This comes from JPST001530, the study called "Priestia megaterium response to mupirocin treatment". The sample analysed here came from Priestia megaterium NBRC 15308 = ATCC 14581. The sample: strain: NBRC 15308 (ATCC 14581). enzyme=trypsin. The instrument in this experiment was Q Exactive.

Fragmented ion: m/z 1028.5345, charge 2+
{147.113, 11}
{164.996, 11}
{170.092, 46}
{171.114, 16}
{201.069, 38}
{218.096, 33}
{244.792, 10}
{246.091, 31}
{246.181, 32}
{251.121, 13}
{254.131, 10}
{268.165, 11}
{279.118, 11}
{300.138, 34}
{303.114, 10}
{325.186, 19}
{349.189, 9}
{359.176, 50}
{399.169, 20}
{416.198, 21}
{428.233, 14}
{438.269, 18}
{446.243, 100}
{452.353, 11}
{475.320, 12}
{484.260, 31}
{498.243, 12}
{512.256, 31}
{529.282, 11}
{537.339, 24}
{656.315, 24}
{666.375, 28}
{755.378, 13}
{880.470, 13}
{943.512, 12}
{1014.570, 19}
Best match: NMLGLVCDPVAGLVEVPCVK
Confidence in the match: 0.99
Competing matches: none close
Modifications: none
Molecular formula: C90H154N22O26S3
Explained intensity: 69%
Bond coverage: 10 of 19
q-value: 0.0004
From protein: L-serine dehydratase (sdaAA, A0A0B6AWW2)
Protein's organism: Priestia megaterium
Neutral mass: 2055.054 Da
Residues the ladder does not order: N1-M2, V6-V10, G12-V16
Peak annotations: 147.113 is y1, 171.114 is LG internal, 201.069 is PC internal, 218.096 is a2, 246.091 is b2, 246.181 is y2, 268.165 is PVA internal, 300.138 is VPC internal, 325.186 is PVAG internal, 349.189 is y3, 359.176 is b3, 399.169 is b4-NH3, 416.198 is b4, 428.233 is y4-H2O, 438.269 is PVAGL internal, 446.243 is y4, 512.256 is b5-NH3, 529.282 is b5, 537.339 is PVAGLV internal, 943.512 is y9, 1014.570 is y10